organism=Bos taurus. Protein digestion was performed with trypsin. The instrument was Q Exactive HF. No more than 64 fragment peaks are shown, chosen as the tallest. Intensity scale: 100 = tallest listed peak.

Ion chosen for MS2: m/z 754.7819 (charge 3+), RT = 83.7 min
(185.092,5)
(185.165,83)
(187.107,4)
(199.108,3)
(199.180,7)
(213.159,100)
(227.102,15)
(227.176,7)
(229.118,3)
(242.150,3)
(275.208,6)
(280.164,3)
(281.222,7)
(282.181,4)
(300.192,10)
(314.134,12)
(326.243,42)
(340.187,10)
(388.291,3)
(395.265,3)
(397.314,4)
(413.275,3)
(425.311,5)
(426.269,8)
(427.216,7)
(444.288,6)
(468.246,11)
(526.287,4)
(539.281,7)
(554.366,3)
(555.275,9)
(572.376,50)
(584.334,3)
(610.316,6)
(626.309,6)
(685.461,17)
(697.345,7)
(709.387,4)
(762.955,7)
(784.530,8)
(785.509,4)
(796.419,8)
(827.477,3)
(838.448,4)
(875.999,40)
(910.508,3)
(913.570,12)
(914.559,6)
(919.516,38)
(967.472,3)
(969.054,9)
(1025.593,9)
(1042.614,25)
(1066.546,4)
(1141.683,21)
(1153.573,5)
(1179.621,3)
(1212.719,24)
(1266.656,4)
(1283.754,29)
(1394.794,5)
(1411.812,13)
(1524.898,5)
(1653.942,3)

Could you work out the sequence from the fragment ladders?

The precursor is at m/z 754.7819, its charge is 3+, and its neutral mass is 2261.324 Da.

Series: y; read from: C-terminus; start: water plus a proton (19.018):
y2 275.208: +256.190 = perhaps K + K
y3 388.291: +113.083 = L/I
y5 572.376: +184.085 = maybe P + S; order not shown
y6 685.461: +113.085 = L/I
y7 784.530: +99.069 = V
y8 913.570: +129.040 = E
y9 1042.614: +129.044 = E
y10 1141.683: +99.069 = V
y11 1212.719: +71.036 = A
y12 1283.754: +71.035 = A
y13 1411.812: +128.058 = Q
y14 1524.898: +113.086 = L/I
y15 1653.942: +129.044 = E
Remainder from the last y ion to MH+: 608.39 = a gap that this step does not resolve

b series, read from the N-terminus, beginning at a proton (1.007):
b2 213.159: +212.152 = maybe L/I + V; order not shown
b3 326.243: +113.084 = L/I
b4 425.311: +99.068 = V

Joining the ladders at b 425.311 and y 1653.942: 184.09 = maybe P + S; order not shown

Putting the steps together: [gap 212.152]LV[gap 184.09]ELQAAVEEVL[gap 184.085]L[gap 256.190]. This is not a full sequence. L is written for L/I.

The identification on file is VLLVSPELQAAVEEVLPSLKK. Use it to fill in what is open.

The gap of 212.152 is VL, calculated 212.152.
The gap of 184.09 is SP, calculated 184.085.
The gap of 184.085 is PS, calculated 184.085.
The gap of 256.190 is KK, calculated 256.190.
Total: 2261.325 Da calculated, 2261.324 Da from the precursor.

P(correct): 99%
Peak labels: y2 275.208; y3 388.291; y5 572.376; y6 685.461; y7 784.530; y8 913.570; y9 1042.614; y10 1141.683; y11 1212.719; y12 1283.754; y13 1411.812; y14 1524.898; y14^2 762.955; y15 1653.942; y15^2 827.477; y16^2 875.999; y17^2 919.516; y18^2 969.054; y19^2 1025.593; b2 213.159; b3 326.243; b4 425.311; y5-18 554.366; y13-17 1394.794; y17-18^2 910.508; a2 185.165; a4 397.314; int SP 185.092; int VS 187.107; int PE-28 199.108; int LL-28 199.180; int PE 227.102; int LL 227.176; int VE 229.118; int LQ 242.150; int LVS-18 282.181; int LVS 300.192; int SPE 314.134; int PEL 340.187; int LLVS 413.275; int PSLK 426.269; int SPEL 427.216; int PELQ 468.246; int PELQA 539.281; int PELQAA 610.316